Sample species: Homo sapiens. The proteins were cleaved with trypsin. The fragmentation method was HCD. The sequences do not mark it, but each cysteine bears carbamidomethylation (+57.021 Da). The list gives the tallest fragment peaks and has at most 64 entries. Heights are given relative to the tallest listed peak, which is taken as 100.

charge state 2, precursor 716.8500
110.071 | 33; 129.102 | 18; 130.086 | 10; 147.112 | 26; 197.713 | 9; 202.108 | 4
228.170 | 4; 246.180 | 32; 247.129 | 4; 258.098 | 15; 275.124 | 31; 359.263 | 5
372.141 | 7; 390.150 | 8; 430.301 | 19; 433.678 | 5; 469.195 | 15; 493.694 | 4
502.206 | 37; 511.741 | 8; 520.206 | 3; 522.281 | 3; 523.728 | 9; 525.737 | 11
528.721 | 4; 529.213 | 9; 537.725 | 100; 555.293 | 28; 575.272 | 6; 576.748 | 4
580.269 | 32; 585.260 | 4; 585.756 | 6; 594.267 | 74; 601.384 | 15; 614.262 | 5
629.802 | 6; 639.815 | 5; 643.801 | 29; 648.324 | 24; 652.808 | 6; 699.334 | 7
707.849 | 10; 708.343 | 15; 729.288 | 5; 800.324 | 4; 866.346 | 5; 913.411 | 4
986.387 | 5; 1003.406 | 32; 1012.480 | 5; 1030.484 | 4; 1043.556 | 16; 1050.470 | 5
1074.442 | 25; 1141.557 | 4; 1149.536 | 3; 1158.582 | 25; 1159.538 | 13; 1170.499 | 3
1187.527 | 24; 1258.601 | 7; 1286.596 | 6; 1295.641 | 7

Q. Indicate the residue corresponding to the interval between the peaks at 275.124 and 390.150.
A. The peaks are 115.026 apart, matching aspartate (D) with residue mass 115.027.

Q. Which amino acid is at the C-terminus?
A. Lysine (K)

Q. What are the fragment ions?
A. immonium H 110.07, y1-H2O 129.10, y1-NH3 130.09, y1 147.11, y2-H2O 228.17, y2 246.18, a2 247.13, b2 275.12, y3 359.26, b3-H2O 372.14, b3 390.15, y4 430.30, b9-NH3^2 493.69, b9^2 502.21, y10^2 522.28, b10-H2O^2 528.72, b10-NH3^2 529.21, b10^2 537.73, b5-H2O 585.26, b11-NH3^2 585.76, b11^2 594.27, y12-NH3^2 639.82, b12^2 643.80, y12^2 648.32, precursor-H2O^2 707.85, precursor-NH3^2 708.34, b9-NH3 986.39, b9 1003.41, y10 1043.56, b10 1074.44, y11-NH3 1141.56, y11 1158.58, a11 1159.54, b11-NH3 1170.50, b11 1187.53, a12 1258.60, b12 1286.60, y12 1295.64

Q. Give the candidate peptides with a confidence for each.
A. HHDGRNNGDAIVK, probability 90%

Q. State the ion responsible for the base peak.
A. m/z 537.725 = b10^2; the first 10 residues (HHDGRNNGDA), charge 2+.

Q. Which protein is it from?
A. RNA-binding protein 12B (RBM12B, Q8IXT5), residues 188 to 200.